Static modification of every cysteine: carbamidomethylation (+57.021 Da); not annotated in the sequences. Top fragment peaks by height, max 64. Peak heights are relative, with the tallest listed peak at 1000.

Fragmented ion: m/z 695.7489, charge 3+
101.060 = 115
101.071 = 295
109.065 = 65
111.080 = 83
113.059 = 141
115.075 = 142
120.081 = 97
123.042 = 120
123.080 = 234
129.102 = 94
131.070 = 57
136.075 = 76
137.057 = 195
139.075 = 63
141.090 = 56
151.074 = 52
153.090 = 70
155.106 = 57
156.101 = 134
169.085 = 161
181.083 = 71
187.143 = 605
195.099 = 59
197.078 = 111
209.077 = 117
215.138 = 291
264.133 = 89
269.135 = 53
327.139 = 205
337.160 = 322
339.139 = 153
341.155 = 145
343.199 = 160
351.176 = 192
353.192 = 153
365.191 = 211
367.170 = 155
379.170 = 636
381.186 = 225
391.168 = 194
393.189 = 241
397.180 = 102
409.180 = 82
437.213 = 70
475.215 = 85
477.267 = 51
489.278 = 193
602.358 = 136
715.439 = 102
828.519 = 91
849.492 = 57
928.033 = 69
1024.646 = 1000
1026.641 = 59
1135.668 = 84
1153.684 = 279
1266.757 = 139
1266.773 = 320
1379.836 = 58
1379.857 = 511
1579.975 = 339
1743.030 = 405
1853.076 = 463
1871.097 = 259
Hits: {"TLQYK[+72.0211]LLEPVLLLGKER": 0.75, "something else": 0.25}
Observed mass: 2084.225 Da
What each peak is:
101.060 = 115 [?]
101.071 = 295 [imm. Q]
109.065 = 65 [?]
111.080 = 83 [?]
113.059 = 141 [?]
115.075 = 142 [?]
120.081 = 97 [?]
123.042 = 120 [?]
123.080 = 234 [?]
129.102 = 94 [?]
131.070 = 57 [?]
136.075 = 76 [imm. Y]
137.057 = 195 [?]
139.075 = 63 [?]
141.090 = 56 [?]
151.074 = 52 [?]
153.090 = 70 [?]
155.106 = 57 [?]
156.101 = 134 [?]
169.085 = 161 [?]
181.083 = 71 [?]
187.143 = 605 [a2]
195.099 = 59 [?]
197.078 = 111 [?]
209.077 = 117 [?]
215.138 = 291 [b2]
264.133 = 89 [?]
269.135 = 53 [?]
327.139 = 205 [?]
337.160 = 322 [?]
339.139 = 153 [?]
341.155 = 145 [?]
343.199 = 160 [b3]
351.176 = 192 [?]
353.192 = 153 [?]
365.191 = 211 [?]
367.170 = 155 [?]
379.170 = 636 [?]
381.186 = 225 [?]
391.168 = 194 [?]
393.189 = 241 [?]
397.180 = 102 [?]
409.180 = 82 [?]
437.213 = 70 [?]
475.215 = 85 [?]
477.267 = 51 [internal YK[+72.0211]L]
489.278 = 193 [y4]
602.358 = 136 [y5]
715.439 = 102 [y6]
828.519 = 91 [y7]
849.492 = 57 [?]
928.033 = 69 [?]
1024.646 = 1000 [y9]
1026.641 = 59 [?]
1135.668 = 84 [y10-H2O]
1153.684 = 279 [y10]
1266.757 = 139 [?]
1266.773 = 320 [y11]
1379.836 = 58 [?]
1379.857 = 511 [y12]
1579.975 = 339 [y13]
1743.030 = 405 [y14]
1853.076 = 463 [y15-H2O]
1871.097 = 259 [y15]

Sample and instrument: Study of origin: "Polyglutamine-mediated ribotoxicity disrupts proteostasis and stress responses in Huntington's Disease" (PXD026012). The study covers Homo sapiens and Mus musculus. Sample details: method: HCD, Orbitrap MS/MS peak list (MaxQuant). Digestion of the proteins employed trypsin. Processing: isotope clusters collapsed and converted to charge 1; other peaks left as measured.